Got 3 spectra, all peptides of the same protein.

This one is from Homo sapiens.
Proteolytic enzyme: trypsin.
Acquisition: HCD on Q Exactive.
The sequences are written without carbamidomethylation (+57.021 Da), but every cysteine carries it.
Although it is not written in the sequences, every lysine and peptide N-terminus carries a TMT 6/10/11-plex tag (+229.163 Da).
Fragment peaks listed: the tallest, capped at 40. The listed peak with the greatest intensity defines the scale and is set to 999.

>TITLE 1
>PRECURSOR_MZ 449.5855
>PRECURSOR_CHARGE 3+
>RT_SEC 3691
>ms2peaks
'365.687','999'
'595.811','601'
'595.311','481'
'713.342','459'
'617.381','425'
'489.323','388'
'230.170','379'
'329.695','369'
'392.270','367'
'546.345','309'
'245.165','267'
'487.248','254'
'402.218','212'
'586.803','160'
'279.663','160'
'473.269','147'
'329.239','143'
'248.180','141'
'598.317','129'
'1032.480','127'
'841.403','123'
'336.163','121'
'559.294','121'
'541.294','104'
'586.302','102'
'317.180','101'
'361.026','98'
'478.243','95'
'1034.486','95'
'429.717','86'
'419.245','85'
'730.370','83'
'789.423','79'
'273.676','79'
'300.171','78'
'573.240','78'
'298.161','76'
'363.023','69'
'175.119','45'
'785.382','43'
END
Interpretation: GDRGDAGP(+15.99)K
Certainty: good, 90%
Interpreted peaks:
489.32,y(2)
245.17,y(2)++
546.35,y(3)
273.68,y(3)++
617.38,y(4)
789.42,y(6)
473.27,y(7)++
402.22,b(2)
279.66,b(3)++
730.37,b(5)
365.69,b(5)++
429.72,b(7)++
541.29,b(3)-NH3
598.32,b(4)-NH3
713.34,b(5)-NH3
841.40,b(7)-NH3
230.17,intact tag

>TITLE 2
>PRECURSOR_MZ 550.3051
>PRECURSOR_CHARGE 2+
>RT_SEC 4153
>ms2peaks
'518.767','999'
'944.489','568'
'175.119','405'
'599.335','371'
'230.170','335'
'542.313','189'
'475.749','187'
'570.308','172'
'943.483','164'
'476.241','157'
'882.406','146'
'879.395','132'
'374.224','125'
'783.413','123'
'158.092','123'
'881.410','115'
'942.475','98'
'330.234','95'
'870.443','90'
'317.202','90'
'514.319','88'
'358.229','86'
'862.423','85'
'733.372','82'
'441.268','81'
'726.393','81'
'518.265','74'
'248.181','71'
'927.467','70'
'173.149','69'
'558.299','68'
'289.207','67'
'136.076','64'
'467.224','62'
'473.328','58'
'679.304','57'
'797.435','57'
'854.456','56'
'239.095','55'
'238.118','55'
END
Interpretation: SGPAGPTGAR
Certainty: firm, 99%
Interpreted peaks:
175.12,y(1)
558.30,y(6)
726.39,y(8)
783.41,y(9)
317.20,b(1)
374.22,b(2)
542.31,b(4)
599.34,b(5)
797.44,b(7)
854.46,b(8)
158.09,y(1)-NH3
289.21,a(1)
514.32,a(4)
230.17,intact tag

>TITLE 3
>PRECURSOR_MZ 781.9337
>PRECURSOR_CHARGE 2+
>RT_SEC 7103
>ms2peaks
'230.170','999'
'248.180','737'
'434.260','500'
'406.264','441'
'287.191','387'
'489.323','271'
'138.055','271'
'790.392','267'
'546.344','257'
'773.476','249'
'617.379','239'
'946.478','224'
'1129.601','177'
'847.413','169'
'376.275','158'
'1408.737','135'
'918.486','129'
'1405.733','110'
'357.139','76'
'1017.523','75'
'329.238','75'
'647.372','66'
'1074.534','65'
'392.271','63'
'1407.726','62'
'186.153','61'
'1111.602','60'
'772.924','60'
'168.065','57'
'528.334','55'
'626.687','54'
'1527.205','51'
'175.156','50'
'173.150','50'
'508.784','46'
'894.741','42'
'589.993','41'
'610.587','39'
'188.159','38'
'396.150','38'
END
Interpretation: GFP(+15.99)GADGVAGP(+15.99)K
Certainty: good, 85%
Interpreted peaks:
376.28,y(1)
489.32,y(2)
546.34,y(3)
617.38,y(4)
773.48,y(6)
508.78,y(9)++
1129.60,y(10)
287.19,b(1)
434.26,b(2)
790.39,b(6)
847.41,b(7)
946.48,b(8)
1017.52,b(9)
1074.53,b(10)
528.33,y(3)-H2O
1111.60,y(10)-H2O
406.26,a(2)
918.49,a(8)
772.92,p-H2O++
357.14,P(+15.99)GAD internal
230.17,intact tag

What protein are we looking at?
Collagen alpha-1(I) chain (COL1A1, P02452).

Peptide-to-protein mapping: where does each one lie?
GFPGADGVAGPK (494-505), GDRGDAGPK (743-751), SGPAGPTGAR (787-796).

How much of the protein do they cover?
31 of its 1464 residues (2%).